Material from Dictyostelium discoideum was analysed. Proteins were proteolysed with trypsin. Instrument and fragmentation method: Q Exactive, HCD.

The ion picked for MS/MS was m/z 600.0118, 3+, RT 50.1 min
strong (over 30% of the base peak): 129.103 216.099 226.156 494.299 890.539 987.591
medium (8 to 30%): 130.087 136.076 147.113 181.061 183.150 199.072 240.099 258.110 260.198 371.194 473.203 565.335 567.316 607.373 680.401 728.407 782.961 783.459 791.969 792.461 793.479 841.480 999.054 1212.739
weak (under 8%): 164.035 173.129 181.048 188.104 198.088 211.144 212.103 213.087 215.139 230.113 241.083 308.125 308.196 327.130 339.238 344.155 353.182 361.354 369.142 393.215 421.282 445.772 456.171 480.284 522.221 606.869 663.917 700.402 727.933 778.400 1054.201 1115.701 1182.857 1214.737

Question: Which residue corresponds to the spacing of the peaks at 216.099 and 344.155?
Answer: Here the gap is 128.056, a match for glutamine (Q) with its residue mass of 128.059.

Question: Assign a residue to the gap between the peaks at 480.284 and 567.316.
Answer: Difference 87.032, in line with serine (S) (residue mass 87.032).

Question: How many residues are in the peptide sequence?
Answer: 16 residues in total.

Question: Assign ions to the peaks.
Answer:
| m/z | ion |
|---|---|
| 129.103 | y1-H2O |
| 130.087 | y1-NH3 |
| 136.076 | Imm-Y |
| 147.113 | y1 |
| 183.150 | int LP-CO |
| 188.104 | a2 |
| 198.088 | b2-H2O |
| 199.072 | b2-NH3 |
| 211.144 | int LP |
| 216.099 | b2 |
| 226.156 | int PK |
| 230.113 | int QE-CO |
| 240.099 | int QE-H2O |
| 258.110 | int QE |
| 260.198 | y2 |
| 308.125 | int SGY |
| 308.196 | int PPI |
| 327.130 | b3-NH3 |
| 339.238 | int LPK |
| 344.155 | b3 |
| 353.182 | int QEL-H2O |
| 371.194 | int QEL |
| 421.282 | int PPIL |
| 445.772 | y8++ |
| 456.171 | b4-NH3 |
| 473.203 | b4 |
| 480.284 | y4 |
| 494.299 | y9++ |
| 565.335 | int PPILSG |
| 567.316 | y5 |
| 606.869 | y11++ |
| 680.401 | y6 |
| 727.933 | y13++ |
| 782.961 | y14-H2O++ |
| 783.459 | y14-NH3++ |
| 791.969 | y14++ |
| 793.479 | y7 |
| 890.539 | y8 |
| 987.591 | y9 |
| 1212.739 | y11 |

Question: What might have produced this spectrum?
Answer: SQQELPKPPILSGYLK
Posterior probability: 0.99

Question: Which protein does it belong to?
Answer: PH domain-containing protein DDB_G0275795 (DDB_G0275795, Q1ZXL0), residues 117 to 132.

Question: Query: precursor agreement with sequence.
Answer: Theoretical m/z = 600.0085, thus error = +5.5 ppm.

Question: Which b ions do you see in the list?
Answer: b2, b3 and b4.